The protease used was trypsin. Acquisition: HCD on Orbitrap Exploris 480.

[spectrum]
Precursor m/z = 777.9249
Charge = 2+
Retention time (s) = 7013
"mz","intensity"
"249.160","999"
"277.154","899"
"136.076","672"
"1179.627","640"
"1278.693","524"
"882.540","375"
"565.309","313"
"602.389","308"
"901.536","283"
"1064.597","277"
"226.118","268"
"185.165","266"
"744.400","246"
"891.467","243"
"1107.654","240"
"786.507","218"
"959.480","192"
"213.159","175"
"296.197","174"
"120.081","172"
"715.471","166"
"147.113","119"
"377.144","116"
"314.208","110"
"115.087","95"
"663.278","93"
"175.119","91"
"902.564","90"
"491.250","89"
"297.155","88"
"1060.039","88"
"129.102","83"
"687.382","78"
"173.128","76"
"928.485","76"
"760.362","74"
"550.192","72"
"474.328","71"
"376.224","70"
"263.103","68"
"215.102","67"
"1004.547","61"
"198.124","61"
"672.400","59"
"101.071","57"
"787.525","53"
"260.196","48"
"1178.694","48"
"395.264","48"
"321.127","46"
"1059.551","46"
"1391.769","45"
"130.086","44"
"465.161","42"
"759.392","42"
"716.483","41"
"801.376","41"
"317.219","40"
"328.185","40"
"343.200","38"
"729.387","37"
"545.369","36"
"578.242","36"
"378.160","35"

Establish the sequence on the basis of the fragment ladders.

Taking the precursor at m/z 777.9249 with its charge of 2+, we get a neutral mass of 1553.835 Da.

y fragments, read from the C-terminus, starting with one water and one proton (19.018):
y1 147.113: +128.095 = K
y2 260.196: +113.083 = L/I
y4 474.328: +214.132 = possibly L/I + T
y5 545.369: +71.041 = A
y6 602.389: +57.020 = G
y7 715.471: +113.082 = L/I
y8 786.507: +71.036 = A
y9 901.536: +115.029 = D
y10 1064.597: +163.061 = Y
y11 1179.627: +115.030 = D
y12 1278.693: +99.066 = V
y13 1391.769: +113.076 = L/I
Last y ion to MH+: 163.07 = Y

b-ion series, N-terminus onward, starting at 1.007 (a proton):
b2 277.154: +276.147 = possibly L/I + Y
b3 376.224: +99.070 = V
b4 491.250: +115.026 = D

The steps fix YLVDYDALGA<214.132>LK, where a mass stands for residues that they leave open. L = Leu or Ile.

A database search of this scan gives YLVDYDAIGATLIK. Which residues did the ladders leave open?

214.132 = TL (calculated 214.132)
Calculated mass 1553.834 Da; observed 1553.835 Da.

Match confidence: firm
Assignments: 249.160 -> a2, 277.154 -> b2, 136.076 -> imm(Y), 1179.627 -> y11, 1278.693 -> y12, 602.389 -> y6, 901.536 -> y9, 1064.597 -> y10, 185.165 -> int(LV-CO), 786.507 -> y8, 213.159 -> int(LV), 715.471 -> y7, 147.113 -> y1, 491.250 -> b4, 129.102 -> y1-H2O, 687.382 -> y13-H2O^2+, 474.328 -> y4, 376.224 -> b3, 215.102 -> int(VD), 260.196 -> y2, 1391.769 -> y13, 130.086 -> y1-NH3, 465.161 -> int(DYDA), 328.185 -> int(LVD), 343.200 -> int(IGAT), 545.369 -> y5